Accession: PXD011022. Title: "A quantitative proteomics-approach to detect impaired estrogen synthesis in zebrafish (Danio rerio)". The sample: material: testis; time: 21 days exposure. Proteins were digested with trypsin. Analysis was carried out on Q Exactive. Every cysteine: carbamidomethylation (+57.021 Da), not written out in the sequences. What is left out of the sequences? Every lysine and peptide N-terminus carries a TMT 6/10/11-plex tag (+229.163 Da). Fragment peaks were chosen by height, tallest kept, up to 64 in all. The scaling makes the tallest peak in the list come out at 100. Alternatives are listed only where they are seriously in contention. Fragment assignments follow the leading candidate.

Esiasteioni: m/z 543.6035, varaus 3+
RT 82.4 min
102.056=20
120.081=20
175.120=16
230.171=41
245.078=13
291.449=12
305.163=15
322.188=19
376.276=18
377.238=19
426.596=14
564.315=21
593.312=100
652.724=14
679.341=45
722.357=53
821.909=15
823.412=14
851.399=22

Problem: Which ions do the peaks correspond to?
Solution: imm(E) = 102.056, imm(F) = 120.081, y1 = 175.120, cleaved tag = 230.171, internal DE = 245.078, y2-NH3 = 305.163, y2 = 322.188, b1 = 377.238, y4 = 564.315, b3 = 593.312, y5 = 679.341, b4 = 722.357, b5 = 851.399

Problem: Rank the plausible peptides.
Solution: FTDEEVDELFR
Reliability: very strong
Close rivals: nothing close